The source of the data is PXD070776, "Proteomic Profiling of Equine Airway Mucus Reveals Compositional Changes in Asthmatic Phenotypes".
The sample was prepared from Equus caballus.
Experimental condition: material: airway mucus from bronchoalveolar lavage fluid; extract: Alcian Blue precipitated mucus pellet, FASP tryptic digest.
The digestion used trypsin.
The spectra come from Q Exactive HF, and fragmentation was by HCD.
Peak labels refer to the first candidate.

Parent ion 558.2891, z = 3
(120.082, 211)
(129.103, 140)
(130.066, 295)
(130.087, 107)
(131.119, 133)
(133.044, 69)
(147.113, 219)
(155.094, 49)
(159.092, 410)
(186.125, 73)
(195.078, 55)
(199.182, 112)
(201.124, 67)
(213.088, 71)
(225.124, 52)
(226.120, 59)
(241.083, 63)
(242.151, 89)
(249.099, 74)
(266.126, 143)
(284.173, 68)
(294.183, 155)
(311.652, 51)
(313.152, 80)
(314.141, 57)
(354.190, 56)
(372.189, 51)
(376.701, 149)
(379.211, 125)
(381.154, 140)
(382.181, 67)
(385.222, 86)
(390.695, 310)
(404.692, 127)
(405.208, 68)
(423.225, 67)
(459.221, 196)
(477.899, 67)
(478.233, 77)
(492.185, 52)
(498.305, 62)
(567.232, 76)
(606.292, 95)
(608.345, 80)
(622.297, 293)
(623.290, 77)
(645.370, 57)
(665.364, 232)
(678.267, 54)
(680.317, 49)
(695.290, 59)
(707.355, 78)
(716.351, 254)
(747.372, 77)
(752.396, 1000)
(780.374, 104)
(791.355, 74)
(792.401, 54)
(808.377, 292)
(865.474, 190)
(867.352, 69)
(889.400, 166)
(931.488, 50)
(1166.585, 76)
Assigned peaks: 120.082: imm. F | 129.103: y1-H2O | 130.087: y1-NH3 | 147.113: y1 | 159.092: imm. W | 201.124: int LS | 225.124: b2-NH3 | 242.151: b2 | 266.126: int QH | 294.183: y2 | 311.652: b5²⁺ | 372.189: int GK(+57.02)E | 376.701: y6²⁺ | 379.211: b3 | 381.154: int HQD | 404.692: b6²⁺ | 423.225: y3 | 459.221: int SGK(+57.02)E | 567.232: int HQDW | 608.345: y4 | 622.297: b5 | 665.364: y5 | 707.355: y11-H2O²⁺ | 716.351: y11²⁺ | 752.396: y6 | 791.355: b6-NH3 | 808.377: b6 | 865.474: y7 | 1166.585: y9
Assignment: IQHQDWLSGK(+57.02)EFK, 90%
Calculated monoisotopic mass: 1671.8369 Da
Precursor mass error: +5.1 ppm
Share of listed intensity explained: 63%
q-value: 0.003